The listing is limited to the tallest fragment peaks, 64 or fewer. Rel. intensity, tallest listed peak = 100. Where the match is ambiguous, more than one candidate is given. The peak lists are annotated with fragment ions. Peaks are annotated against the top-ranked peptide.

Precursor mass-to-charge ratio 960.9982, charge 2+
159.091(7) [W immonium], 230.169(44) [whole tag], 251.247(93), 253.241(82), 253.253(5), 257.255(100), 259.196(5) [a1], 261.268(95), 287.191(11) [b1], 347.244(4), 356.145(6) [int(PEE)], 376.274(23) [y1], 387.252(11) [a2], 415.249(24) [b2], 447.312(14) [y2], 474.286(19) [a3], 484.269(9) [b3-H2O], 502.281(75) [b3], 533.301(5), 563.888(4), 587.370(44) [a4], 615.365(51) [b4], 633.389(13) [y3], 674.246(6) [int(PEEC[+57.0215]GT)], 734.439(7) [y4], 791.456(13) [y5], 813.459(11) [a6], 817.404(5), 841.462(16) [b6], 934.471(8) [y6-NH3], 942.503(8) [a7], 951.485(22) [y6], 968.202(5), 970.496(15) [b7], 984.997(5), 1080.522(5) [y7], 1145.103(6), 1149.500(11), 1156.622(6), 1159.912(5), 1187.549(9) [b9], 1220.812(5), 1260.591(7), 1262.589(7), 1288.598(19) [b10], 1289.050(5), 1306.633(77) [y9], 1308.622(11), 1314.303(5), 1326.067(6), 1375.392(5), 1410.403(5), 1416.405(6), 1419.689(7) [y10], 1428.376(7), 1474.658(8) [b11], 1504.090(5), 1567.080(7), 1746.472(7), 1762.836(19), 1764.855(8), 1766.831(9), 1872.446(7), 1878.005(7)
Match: [+229.1629]-GQSLPEEC[+57.0215]GTWAK[+229.1629]
Match confidence: 0.99
Chemical formula: C78[13C]8H135N19[15N]2O26S
Monoisotopic mass: 1919.9817 Da
Share of listed intensity explained: 51%
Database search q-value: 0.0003
Neutral mass: 1919.982 Da
Order not fixed by the main ion series: P5-E6

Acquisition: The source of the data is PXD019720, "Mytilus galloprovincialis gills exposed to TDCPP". The specimen is from Mytilus galloprovincialis. Experimental condition: run type: fraction series; material: gills; mixed conditions: control, solvent control (acetone) and TDCPP 10 µg/L at 7 and 28 days; extract: high pH reversed-phase peptide fraction; fraction: fraction 4. Proteolysis: trypsin. Mass spectrometer: LTQ Orbitrap Elite.